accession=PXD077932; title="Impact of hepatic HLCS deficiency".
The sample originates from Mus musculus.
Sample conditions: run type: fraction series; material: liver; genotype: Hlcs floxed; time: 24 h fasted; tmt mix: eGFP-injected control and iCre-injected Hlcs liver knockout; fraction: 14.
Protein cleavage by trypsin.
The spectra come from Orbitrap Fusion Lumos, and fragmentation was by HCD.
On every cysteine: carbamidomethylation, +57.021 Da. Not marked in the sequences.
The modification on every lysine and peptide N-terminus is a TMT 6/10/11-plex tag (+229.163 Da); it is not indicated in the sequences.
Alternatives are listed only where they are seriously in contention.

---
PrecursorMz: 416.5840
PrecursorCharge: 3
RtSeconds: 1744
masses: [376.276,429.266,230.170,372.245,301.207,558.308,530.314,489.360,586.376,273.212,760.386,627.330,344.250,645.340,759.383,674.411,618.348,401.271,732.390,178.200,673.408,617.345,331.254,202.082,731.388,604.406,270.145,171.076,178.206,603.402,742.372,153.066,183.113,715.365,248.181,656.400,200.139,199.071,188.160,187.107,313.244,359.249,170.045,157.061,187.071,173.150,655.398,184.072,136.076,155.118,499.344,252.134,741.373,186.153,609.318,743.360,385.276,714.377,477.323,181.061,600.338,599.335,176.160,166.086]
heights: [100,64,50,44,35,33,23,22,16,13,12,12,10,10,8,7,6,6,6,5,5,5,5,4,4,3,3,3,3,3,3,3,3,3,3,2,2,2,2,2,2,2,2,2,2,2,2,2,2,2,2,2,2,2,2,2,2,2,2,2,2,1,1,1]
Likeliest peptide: AAGESNLK, 0.99
Mods: only the fixed ones; Error: +1.2 ppm; Intensity explained: 81%; Backbone bonds with an ion: 7 of 7; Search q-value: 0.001; Protein match: Aldehyde dehydrogenase X, mitochondrial (Aldh1b1, Q9CZS1); Protein positions: 275-282; Taxon: Mus musculus; Observed mass: 1246.730 Da
Explained peaks:
376.276 → y1+
429.266 → b3+
230.170 → tag ion
372.245 → b2+
301.207 → b1+
558.308 → b4+
530.314 → a4+
489.360 → y2+
586.376 → y3-NH3+
273.212 → a1+
627.330 → b5-H2O+
344.250 → a2+
645.340 → b5+
759.383 → b6+
401.271 → a3+
673.408 → y4-NH3+
617.345 → a5+
202.082 → SN internal
731.388 → a6+
603.402 → y3+
359.249 → y1-NH3+
187.071 → GE internal
184.072 → SN-H2O internal
741.373 → b6-H2O+